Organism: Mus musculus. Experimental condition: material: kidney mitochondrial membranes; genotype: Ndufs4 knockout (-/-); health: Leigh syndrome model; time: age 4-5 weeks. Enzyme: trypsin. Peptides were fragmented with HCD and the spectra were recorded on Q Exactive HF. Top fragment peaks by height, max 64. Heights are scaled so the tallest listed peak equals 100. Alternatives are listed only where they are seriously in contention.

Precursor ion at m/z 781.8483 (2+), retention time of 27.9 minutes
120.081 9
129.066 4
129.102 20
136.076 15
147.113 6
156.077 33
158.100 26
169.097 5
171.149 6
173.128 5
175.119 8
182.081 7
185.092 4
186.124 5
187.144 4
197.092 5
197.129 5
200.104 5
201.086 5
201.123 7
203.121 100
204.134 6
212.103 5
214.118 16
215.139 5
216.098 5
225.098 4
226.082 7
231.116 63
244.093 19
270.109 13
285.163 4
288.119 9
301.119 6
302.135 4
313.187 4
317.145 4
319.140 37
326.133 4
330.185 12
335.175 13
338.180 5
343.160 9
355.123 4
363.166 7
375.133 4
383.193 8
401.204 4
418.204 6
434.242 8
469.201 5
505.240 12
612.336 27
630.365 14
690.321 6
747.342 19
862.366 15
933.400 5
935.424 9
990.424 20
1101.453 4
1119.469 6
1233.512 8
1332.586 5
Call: MVVNEGADGGQSVYH
How sure: 0.99
Chemical formula: C65H99N19O24S
Calculated mass: 1561.6831 Da
Share of listed intensity explained: 60%
Bonds covered: 12 of 14
Protein's organism: Mus musculus
Peak labels: 156.08 (y1 +H) | 319.14 (y2 +Y) | 418.20 (y3 +V) | 505.24 (y4 +S) | 690.32 (y6 +GQ) | 747.34 (y7 +G) | 862.37 (y8 +D) | 933.40 (y9 +A) | 990.42 (y10 +G) | 1119.47 (y11 +E) | 1233.51 (y12 +N) | 1332.59 (y13 +V) | 231.12 (b2 +MV) | 330.19 (b3 +V) | 1101.45 (y11-H2O) | 203.12 (a2) | 129.07 (int(GA)) | 186.12 (int(VN-CO)) | 214.12 (int(VN)) | 216.10 (int(QS)) | 226.08 (int(NE-H2O)) | 244.09 (int(NE)) | 313.19 (int(VVN)) | 343.16 (int(VNE)) | 136.08 (Y immonium)